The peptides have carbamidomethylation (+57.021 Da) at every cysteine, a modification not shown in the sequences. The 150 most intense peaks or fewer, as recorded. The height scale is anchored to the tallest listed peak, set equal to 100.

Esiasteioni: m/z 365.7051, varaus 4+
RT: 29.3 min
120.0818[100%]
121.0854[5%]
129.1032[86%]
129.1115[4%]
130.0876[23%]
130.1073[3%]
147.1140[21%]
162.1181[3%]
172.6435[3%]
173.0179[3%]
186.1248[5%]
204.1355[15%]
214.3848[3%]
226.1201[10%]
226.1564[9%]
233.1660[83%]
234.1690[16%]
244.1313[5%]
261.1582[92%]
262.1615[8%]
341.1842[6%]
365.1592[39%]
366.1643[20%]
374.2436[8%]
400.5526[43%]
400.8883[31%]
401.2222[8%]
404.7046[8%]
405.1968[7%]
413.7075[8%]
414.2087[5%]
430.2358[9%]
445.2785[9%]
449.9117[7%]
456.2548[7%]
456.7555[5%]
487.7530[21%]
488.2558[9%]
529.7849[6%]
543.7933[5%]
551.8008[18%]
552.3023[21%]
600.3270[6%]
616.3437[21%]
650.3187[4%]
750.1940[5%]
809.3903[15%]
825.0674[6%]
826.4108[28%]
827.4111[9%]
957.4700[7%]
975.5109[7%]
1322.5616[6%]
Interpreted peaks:
ion	m/z
y1+	147.1140
y2+	204.1355
y4+	374.2436
y5+	445.2785
y7+	616.3437
y9++	430.2358
y10++	487.7530
y11++	551.8008
b2+	261.1582
b10++	543.7933
b11++	600.3270
b11+++	400.5526
y1-H2O+	129.1032
y1-NH3+	130.0876
y2-H2O+	186.1248
y3-NH3+	244.1313
y10-NH3+	957.4700
a2+	233.1660
PK internal	226.1564
PKD internal	341.1842
FPKD internal	488.2558
imm. F	120.0818
imm. F 13C	121.0854
y1-H2O+ 13C	130.1073
a2+ 13C	234.1690
b2+ 13C	262.1615
b11+++ 13C	400.8883
b11+++ 13C2	401.2222
y11++ 13C	552.3023
Top candidate: LFPKDDKGNAIGGK
Confidence in the match: 0.99
Modifications: none
Intensity explained: 76%
Protein: Aldo-keto reductase family 1 member B10 (AKR1B10, O60218)
Residues: 122-135
Species: Homo sapiens
Residues whose order the peaks leave open: L1-F2, D6-K7, G8-N9

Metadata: The analysed material came from Homo sapiens. How were the ions fragmented? By HCD.